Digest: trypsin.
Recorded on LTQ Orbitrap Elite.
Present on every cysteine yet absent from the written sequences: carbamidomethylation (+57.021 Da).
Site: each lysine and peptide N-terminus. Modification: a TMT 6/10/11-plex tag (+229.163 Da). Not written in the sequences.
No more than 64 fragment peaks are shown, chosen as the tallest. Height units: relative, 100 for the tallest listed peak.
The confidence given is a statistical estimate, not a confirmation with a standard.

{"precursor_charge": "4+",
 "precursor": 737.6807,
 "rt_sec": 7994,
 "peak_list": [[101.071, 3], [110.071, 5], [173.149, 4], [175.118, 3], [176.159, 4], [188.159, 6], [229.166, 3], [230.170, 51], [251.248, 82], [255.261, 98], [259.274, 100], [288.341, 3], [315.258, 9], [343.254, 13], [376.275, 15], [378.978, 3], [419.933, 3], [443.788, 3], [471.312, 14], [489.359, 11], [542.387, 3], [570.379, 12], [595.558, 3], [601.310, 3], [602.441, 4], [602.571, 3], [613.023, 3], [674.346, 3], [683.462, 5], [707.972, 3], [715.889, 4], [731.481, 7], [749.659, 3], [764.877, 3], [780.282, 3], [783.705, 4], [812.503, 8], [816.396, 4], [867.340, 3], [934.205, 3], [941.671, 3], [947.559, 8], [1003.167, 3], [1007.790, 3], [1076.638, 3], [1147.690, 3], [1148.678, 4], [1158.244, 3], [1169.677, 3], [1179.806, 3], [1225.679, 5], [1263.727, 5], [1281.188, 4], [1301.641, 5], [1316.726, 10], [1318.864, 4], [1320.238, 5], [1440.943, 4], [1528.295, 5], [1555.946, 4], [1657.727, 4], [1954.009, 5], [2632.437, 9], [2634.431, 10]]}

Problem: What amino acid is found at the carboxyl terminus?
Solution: K, lysine.

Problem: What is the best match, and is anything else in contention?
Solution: LQVIEEKDDDKSEELIK
Est. probability: 99%

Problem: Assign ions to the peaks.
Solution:
376.275 y1
489.359 y2
602.441 y3
731.481 y4
947.559 y6
343.254 b1
471.312 b2
570.379 b3
683.462 b4
812.503 b5
315.258 a1
542.387 a3
101.071 imm. Q
230.170 intact tag

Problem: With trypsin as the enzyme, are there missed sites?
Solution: 2 left uncut: after K7 and K11.

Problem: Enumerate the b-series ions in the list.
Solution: b1, b2, b3, b4 and b5.